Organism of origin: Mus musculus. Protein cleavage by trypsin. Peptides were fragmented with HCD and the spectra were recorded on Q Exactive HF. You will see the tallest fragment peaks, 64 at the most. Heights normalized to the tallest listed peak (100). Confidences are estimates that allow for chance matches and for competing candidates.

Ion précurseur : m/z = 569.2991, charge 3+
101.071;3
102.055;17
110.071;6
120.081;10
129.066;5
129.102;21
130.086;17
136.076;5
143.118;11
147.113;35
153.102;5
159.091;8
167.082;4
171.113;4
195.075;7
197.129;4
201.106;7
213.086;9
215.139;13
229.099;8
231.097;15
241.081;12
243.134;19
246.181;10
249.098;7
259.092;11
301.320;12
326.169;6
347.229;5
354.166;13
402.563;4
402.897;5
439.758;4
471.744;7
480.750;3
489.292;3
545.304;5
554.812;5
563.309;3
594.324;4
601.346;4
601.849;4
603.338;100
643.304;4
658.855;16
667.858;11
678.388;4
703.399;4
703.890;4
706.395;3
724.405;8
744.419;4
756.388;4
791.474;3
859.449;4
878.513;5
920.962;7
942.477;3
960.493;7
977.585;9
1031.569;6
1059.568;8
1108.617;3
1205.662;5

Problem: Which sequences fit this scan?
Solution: EELEPMVFREVTVK (prob. 99%)

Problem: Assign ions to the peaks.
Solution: y1 (147.11), y2 (246.18), y3 (347.23), y7 (878.51), y7 2+ (439.76), y8 (977.59), y8 2+ (489.29), y9 (1108.62), y9 2+ (554.81), y10 (1205.66), y10 2+ (603.34), y11 2+ (667.86), y12 2+ (724.41), b2 (259.09), y1-H2O (129.10), y1-NH3 (130.09), y4-NH3 2+ (215.14), y11-H2O 2+ (658.86), b2-H2O (241.08), b3-H2O (354.17), a1 (102.06), a2 (231.10), internal PM-CO (201.11), internal PM (229.10), internal EL (243.13), imm(F) (120.08)

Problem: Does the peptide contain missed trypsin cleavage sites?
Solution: 1: after R9.